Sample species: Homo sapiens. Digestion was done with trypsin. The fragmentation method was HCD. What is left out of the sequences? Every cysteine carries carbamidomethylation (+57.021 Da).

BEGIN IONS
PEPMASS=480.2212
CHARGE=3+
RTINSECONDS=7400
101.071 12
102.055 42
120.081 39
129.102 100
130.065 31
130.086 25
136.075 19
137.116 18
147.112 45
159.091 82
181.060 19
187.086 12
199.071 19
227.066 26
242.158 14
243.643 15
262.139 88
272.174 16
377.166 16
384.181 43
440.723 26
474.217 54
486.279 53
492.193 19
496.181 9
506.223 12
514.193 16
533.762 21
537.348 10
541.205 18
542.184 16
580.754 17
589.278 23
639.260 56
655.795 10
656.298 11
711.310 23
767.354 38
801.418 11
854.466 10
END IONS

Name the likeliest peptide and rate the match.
{"QDEWIKFDDDK": 0.99}

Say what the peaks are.
ion	m/z
a1	101.071
immonium E	102.055
immonium F	120.081
y1-H2O	129.102
y1-NH3	130.086
y1	147.112
immonium W	159.091
b2-NH3	227.066
y2	262.139
y3	377.166
y6++	384.181
y7++	440.723
precursor-H2O+++	474.217
y4	492.193
internal-KFDD	506.223
y8++	533.762
b4-H2O	541.205
b4-NH3	542.184
y9-H2O++	589.278
y5	639.260
y10++	655.795
y10++ M+1	656.298
y6	767.354

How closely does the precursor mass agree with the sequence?
We calculate m/z 480.2210, so the error is +0.4 ppm.